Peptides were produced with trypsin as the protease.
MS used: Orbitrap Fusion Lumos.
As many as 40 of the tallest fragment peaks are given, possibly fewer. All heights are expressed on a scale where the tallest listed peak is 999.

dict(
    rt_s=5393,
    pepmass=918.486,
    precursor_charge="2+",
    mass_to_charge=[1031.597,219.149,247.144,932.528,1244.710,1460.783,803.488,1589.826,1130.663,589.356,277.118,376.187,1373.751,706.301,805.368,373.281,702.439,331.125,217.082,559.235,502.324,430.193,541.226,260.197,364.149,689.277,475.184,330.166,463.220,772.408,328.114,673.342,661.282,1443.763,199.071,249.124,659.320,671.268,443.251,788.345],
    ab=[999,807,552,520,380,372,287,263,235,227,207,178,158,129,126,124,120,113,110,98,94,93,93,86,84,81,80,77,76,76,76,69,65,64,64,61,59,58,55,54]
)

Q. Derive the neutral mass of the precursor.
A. 1834.957 Da. Working: subtract the proton mass 1.00728 from the m/z, then multiply by 2.

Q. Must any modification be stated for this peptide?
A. No, none.

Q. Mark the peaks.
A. 260.197 (y2) | 373.281 (y3) | 502.324 (y4) | 589.356 (y5) | 702.439 (y6) | 803.488 (y7) | 932.528 (y8) | 1031.597 (y9) | 1130.663 (y10) | 1244.710 (y11) | 1373.751 (y12) | 1460.783 (y13) | 1589.826 (y14) | 247.144 (b2) | 376.187 (b3) | 463.220 (b4) | 706.301 (b6) | 805.368 (b7) | 1443.763 (y13-NH3) | 689.277 (b6-NH3) | 788.345 (b7-NH3) | 219.149 (a2) | 199.071 (internal ES-H2O) | 217.082 (internal ES) | 249.124 (internal FE-CO) | 277.118 (internal FE) | 330.166 (internal VET) | 331.125 (internal SEN) | 364.149 (internal FES) | 430.193 (internal SENV) | 443.251 (internal VETL)

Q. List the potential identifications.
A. VFESENVVETLSELIK, 99%

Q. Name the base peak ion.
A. m/z 1031.597, ion y9, the last 9 residues (VETLSELIK), charge 1+.

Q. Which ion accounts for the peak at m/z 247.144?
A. That peak, m/z 247.144, is b2: the first 2 residues (VF), charge 1+.

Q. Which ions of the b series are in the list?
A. b2, b3, b4, b6 and b7.

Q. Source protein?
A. Importin, putative (EHI_001760, C4M5I7), residues 537 to 552.